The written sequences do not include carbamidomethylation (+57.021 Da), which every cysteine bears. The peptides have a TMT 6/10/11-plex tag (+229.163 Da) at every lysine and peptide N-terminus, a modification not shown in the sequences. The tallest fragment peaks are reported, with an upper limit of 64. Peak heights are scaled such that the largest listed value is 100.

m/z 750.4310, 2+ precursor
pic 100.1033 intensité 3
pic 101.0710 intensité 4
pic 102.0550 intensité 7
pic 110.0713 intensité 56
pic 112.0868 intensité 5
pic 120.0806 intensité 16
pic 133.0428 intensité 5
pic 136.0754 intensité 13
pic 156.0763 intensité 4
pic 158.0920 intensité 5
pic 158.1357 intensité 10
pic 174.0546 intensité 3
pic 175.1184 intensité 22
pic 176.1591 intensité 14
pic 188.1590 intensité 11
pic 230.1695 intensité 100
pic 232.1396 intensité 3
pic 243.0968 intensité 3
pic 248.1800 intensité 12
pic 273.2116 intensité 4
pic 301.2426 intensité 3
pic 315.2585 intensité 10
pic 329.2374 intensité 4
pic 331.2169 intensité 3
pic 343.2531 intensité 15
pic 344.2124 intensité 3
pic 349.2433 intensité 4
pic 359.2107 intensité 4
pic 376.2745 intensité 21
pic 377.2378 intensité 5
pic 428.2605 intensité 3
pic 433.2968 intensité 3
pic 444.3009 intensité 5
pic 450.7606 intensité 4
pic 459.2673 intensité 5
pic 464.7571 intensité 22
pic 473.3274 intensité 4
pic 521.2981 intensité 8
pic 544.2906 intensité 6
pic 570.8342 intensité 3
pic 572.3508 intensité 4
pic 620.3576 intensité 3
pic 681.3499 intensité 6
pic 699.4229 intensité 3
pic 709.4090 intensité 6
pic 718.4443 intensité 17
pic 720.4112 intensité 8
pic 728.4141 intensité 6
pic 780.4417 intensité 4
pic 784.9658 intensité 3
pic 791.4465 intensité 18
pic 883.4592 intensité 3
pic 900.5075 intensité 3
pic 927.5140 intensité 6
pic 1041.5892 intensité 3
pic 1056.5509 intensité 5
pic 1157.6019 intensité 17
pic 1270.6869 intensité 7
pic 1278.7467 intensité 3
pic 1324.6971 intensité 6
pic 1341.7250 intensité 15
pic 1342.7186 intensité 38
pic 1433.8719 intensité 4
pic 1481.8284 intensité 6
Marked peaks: 101.0710 -> immonium Q | 102.0550 -> immonium E | 110.0713 -> immonium H | 112.0868 -> immonium R-NH3 | 120.0806 -> immonium F | 158.0920 -> y1-NH3 | 175.1184 -> y1 | 230.1695 -> cleaved tag | 232.1396 -> y2 | 315.2585 -> a1 | 343.2531 -> b1 | 444.3009 -> b2 | 459.2673 -> y4 | 464.7571 -> b6(2+) | 521.2981 -> b7(2+) | 570.8342 -> b8(2+) | 572.3508 -> y5 | 709.4090 -> y6 | 720.4112 -> b4 | 780.4417 -> y7 | 791.4465 -> b5 | 927.5140 -> y8 | 1041.5892 -> b7 | 1056.5509 -> y9 | 1157.6019 -> y10
First choice: LTEFAHIVQGR
P(correct): 99%
PTMs: only the fixed ones
Elemental formula: C65[13C]4H111N18[15N]O18
Explained intensity: 57%
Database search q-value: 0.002
Organism: Nematostella vectensis

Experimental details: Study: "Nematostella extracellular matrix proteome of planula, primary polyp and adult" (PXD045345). The sample derives from Nematostella vectensis. Conditions of this sample: material: decellularized mesoglea (extracellular matrix). The enzyme used for digestion was trypsin. The spectra were recorded on Q Exactive.